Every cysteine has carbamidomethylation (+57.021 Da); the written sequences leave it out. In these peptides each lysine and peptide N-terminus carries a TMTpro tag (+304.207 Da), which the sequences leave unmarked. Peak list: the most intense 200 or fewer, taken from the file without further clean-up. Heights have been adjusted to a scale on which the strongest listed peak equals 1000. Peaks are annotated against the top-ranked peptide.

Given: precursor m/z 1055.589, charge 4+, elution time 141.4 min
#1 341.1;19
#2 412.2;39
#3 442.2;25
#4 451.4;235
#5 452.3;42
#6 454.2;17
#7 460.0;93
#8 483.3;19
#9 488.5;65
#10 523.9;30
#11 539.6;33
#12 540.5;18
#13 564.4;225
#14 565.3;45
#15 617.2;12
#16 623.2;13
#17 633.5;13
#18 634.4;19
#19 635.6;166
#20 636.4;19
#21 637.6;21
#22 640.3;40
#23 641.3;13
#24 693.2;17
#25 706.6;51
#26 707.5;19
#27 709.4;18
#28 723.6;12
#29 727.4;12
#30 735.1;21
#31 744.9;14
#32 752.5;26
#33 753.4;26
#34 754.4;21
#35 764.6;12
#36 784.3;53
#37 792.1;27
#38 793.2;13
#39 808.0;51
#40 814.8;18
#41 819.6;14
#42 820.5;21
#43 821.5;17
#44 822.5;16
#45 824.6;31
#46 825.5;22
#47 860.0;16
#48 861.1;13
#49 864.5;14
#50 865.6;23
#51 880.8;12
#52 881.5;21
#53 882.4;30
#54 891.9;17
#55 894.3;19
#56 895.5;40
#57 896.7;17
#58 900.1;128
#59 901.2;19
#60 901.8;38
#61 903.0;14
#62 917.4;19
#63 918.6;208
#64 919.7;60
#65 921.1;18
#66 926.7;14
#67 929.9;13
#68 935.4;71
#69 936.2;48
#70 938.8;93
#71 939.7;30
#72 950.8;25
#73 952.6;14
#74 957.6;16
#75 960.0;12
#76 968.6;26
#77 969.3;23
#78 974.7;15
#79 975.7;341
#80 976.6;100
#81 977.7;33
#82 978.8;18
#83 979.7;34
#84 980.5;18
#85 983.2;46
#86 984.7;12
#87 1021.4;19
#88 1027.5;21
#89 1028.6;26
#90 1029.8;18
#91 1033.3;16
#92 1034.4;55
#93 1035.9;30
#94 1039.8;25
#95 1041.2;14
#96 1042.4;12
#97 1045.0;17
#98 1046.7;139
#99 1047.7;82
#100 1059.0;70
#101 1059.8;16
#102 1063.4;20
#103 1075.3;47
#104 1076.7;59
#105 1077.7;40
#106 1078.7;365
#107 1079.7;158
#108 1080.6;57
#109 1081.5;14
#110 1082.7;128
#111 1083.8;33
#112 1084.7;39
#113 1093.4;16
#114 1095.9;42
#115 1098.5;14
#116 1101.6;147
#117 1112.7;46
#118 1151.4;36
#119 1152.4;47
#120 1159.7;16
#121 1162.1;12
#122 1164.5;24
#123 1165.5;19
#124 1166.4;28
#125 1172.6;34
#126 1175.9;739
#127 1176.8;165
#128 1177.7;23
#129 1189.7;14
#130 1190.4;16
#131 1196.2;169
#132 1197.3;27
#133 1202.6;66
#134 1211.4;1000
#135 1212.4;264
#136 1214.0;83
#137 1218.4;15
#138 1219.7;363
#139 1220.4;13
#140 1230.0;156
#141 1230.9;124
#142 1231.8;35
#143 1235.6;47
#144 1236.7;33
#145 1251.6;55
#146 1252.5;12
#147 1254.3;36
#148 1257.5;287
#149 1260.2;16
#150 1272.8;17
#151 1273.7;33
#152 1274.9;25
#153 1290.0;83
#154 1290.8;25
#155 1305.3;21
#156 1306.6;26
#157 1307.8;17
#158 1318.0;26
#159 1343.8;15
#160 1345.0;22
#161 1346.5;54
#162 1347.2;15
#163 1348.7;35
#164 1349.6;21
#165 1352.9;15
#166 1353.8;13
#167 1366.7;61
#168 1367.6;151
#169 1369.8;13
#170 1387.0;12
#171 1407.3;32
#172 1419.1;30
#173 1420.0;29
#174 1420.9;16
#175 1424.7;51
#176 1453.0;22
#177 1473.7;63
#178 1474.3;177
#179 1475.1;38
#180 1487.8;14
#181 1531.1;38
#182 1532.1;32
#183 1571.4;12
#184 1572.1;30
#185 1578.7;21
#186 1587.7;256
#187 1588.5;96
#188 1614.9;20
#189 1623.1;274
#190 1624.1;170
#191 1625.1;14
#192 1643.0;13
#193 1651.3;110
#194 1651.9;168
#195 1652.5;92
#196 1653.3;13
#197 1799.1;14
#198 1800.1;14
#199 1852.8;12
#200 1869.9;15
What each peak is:
mz,ion
451.4,y1
564.4,y2
635.6,y3
706.6,y4
918.6,y6
460.0,y6++
975.7,y7
1046.7,y8
523.9,y8++
900.1,y15++
1345.0,y21++
752.5,b4
865.6,b5
979.7,b6
1078.7,b7
1175.9,b17++
1211.4,b18++
1587.7,b25++
1623.1,b26++
1651.3,b27++
452.3,y1 isotope
565.3,y2 isotope
636.4,y3 isotope
707.5,y4 isotope
919.7,y6 isotope
976.6,y7 isotope
980.5,b6 isotope
1047.7,y8 isotope
1079.7,b7 isotope
Best match: QGFDLNVPGGEIDASLKAPDVDVNIAGPDAALK [confident, 99%]
Share of listed intensity explained: 42%
Protein: Neuroblast differentiation-associated protein AHNAK (AHNAK, Q09666)
Precursor neutral mass: 4218.327 Da
Residues the ladder does not order: Q1-D4, P8-I12, D13-K17, P19-I25, P28-D29

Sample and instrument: Sample organism: Homo sapiens. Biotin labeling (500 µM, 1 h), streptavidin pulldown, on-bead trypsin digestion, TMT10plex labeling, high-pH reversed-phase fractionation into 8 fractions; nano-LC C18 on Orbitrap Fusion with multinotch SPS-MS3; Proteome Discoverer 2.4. The sample: strain: HEK293A; material: cells; extract: streptavidin pulldown of biotinylated proteins; multiplexed conditions: Galphaq(Q209L)-TurboID, Galphaq(wild type)-TurboID, TurboID-CaaX control. Proteolysis was carried out with trypsin. Run on Orbitrap Fusion, fragmented with CID. Fragment tolerance: 0.5 m/z.